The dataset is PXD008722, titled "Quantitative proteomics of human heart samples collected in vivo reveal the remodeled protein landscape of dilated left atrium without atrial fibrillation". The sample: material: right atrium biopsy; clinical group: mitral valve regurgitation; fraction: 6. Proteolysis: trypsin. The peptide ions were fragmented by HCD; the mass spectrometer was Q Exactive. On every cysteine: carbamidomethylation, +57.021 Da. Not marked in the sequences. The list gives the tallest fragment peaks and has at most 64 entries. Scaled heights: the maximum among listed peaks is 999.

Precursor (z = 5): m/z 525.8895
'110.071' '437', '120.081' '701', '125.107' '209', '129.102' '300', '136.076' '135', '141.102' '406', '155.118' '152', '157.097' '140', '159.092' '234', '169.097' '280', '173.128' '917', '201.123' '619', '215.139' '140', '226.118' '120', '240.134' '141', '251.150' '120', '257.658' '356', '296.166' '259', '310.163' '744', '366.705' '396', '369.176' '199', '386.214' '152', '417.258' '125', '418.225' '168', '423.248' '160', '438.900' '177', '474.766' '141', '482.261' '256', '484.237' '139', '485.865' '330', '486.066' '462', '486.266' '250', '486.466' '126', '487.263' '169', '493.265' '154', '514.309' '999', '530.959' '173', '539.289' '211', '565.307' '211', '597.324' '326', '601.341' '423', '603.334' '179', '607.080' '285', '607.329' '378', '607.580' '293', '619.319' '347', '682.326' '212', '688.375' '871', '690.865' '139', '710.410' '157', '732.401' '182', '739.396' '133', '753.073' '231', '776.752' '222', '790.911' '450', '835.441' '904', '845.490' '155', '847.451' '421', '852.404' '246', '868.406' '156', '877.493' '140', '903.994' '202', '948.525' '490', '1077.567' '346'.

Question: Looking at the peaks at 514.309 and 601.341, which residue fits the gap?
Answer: A difference of 87.032 is observed; it matches serine (S), residue mass 87.032.

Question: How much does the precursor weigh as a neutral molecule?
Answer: Evaluating 5 × (m/z − 1.00728) gives 2624.411 Da.

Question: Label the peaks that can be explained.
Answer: {"y3": 417.258, "y4": 514.309, "y4²⁺": 257.658, "y5": 601.341, "y6": 688.375, "y7": 835.441, "y7²⁺": 418.225, "y8": 948.525, "y8²⁺": 474.766, "y9": 1077.567, "y9²⁺": 539.289, "y10²⁺": 603.334, "y13²⁺": 790.911, "y14²⁺": 847.451, "y14³⁺": 565.307, "y15²⁺": 903.994, "y19³⁺": 753.073, "y20³⁺": 776.752, "y21⁵⁺": 485.865, "b2": 201.123, "y1-H2O": 129.102, "a2": 173.128, "int. PA-CO": 141.102, "int. PA": 169.097, "int. PAA": 240.134, "int. LH": 251.150, "int. PAAE": 369.176, "int. PAAEL": 482.261, "int. PAAELH": 619.319, "Imm-H": 110.071, "Imm-F": 120.081, "y21⁵⁺+i": 486.066, "y21⁵⁺+2i": 486.266, "y21⁵⁺+3i": 486.466}

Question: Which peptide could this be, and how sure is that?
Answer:
* LSPAAELHLIFNNKEIFSSPNRK | 99%